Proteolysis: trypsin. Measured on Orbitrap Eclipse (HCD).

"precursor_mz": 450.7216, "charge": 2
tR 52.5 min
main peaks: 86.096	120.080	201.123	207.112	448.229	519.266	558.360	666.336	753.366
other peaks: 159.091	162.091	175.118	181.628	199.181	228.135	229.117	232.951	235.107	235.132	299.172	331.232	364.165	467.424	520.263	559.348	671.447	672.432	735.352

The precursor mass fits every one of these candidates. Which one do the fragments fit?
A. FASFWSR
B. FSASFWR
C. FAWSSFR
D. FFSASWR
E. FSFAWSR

It's E: FSFAWSR. A count of matched b and y ions gives 3 for A, 4 for B, 2 for C, 4 for D and 6 for E.

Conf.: very strong, 99%
Marked peaks: 120.080 (immonium F) | 666.336 (y5) | 753.366 (y6) | 207.112 (a2) | 519.266 (y4) | 448.229 (y3) | 235.107 (b2) | 175.118 (y1) | 159.091 (immonium W) | 364.165 (b3-H2O) | 735.352 (y6-H2O)